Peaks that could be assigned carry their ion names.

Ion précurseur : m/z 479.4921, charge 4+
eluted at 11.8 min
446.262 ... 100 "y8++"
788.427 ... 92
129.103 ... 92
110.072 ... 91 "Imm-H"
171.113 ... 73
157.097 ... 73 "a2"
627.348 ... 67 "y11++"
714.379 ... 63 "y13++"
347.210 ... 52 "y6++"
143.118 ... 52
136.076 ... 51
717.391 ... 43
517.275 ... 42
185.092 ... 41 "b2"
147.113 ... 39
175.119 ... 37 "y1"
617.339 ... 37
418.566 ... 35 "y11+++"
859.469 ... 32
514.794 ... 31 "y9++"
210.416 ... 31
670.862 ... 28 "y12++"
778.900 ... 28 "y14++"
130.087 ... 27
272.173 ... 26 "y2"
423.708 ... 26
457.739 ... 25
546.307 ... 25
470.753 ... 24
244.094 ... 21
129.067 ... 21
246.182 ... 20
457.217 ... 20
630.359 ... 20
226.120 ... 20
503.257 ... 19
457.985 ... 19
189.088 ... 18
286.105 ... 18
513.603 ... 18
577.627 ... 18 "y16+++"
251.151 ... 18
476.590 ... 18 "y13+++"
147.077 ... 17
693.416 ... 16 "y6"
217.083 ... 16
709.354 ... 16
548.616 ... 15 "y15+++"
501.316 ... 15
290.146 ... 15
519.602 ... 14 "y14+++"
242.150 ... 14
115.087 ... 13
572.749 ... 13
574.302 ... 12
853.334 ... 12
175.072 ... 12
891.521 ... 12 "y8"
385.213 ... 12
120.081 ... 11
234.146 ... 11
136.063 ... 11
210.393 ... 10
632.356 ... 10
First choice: SPSSESSPQHPTPPARPR
Chance of being right: 99%
Other candidates: none in contention
Monoisotopic mass: 1913.9344 Da; Precursor mass error: +2.6 ppm; Intensity explained: 40%; Bonds covered: 11 of 17; Measured neutral mass: 1913.939 Da

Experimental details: Organism of origin: Homo sapiens. Conditions of this sample: strain: HEK293T; material: cells; treatment: bait: NME4. Proteins were cut into peptides with trypsin. MS instrument: Q Exactive HF | fragmentation: HCD.